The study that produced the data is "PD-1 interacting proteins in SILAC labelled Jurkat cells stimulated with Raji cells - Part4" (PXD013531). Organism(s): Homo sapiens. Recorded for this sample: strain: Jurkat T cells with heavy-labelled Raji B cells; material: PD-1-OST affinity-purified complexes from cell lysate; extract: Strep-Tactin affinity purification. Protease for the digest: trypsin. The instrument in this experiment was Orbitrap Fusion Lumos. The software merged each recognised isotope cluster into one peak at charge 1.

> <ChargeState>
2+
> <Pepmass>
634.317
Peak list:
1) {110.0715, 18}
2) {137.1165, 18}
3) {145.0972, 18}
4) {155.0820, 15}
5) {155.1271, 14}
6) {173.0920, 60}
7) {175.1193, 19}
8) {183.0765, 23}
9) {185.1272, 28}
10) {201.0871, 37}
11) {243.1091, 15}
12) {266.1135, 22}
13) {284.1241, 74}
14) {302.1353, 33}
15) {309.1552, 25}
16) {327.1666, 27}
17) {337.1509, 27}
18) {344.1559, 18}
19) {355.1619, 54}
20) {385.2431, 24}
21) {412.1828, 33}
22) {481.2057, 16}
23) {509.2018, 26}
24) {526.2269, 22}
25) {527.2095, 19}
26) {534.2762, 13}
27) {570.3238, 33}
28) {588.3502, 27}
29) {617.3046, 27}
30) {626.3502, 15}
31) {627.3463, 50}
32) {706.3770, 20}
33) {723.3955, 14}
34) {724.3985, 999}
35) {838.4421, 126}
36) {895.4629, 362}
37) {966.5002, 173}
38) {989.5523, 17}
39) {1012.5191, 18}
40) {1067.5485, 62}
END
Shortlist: {"EATAGNPGGQTVR[+10.0083]": "high, 99%"}
PTMs: a heavy SILAC label on R13
Monoisotopic mass: 1266.6192 Da
Share of listed intensity explained: 86%
Bond coverage: 9 of 12
Source protein: Multifunctional protein CAD (CAD, P27708)
Position in protein: 359-371
Precursor neutral mass: 1266.619 Da
Annotated peaks: y7 724.40 | y9 895.46 | y10 966.50 | y8 838.44 | b3-H2O 284.12 | y11 1067.55 | a2 173.09 | b4-H2O 355.16 | y6 627.35 | b2 201.09 | b5-H2O 412.18 | b3 302.14 | y5 570.32 | y1 185.13 | y3 385.24 | b2-H2O 183.08 | b6-H2O 526.23 | b6-NH3 527.21 | internal TAGN 344.16 | internal PG 155.08 | internal AGN 243.11 | y11++ 534.28